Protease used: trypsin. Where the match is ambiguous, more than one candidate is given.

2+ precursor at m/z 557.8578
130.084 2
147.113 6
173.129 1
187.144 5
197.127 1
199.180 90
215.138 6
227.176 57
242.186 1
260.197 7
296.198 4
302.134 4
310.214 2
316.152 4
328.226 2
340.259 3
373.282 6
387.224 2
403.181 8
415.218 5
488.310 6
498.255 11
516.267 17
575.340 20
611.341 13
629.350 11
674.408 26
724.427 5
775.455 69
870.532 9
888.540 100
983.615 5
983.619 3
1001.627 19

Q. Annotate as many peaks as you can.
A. {"y1 +K": 147.113, "y2 +I": 260.197, "y3 +I": 373.282, "y4 +D": 488.310, "y5 +S": 575.340, "y6 +V": 674.408, "y7 +T": 775.455, "y8 +L": 888.540, "y9 +L": 1001.627, "b2 +IL": 227.176, "b3 +L": 340.259, "y1-NH3": 130.084, "y2-H2O": 242.186, "y8-H2O": 870.532, "y9-H2O": 983.615, "b7-H2O": 724.427, "a2": 199.180, "int LT-CO": 187.144, "int LT-H2O": 197.127, "int LT": 215.138, "int VSD": 302.134, "int LLT-H2O": 310.214, "int SDI": 316.152, "int LLT": 328.226, "int TVSD": 403.181, "int VSDI": 415.218}

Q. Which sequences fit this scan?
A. ILLTVSDIIK (prob. 0.99)

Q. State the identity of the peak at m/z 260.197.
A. The ion y2 gives the peak at m/z 260.197; it corresponds to the last 2 residues (IK), charge 1+.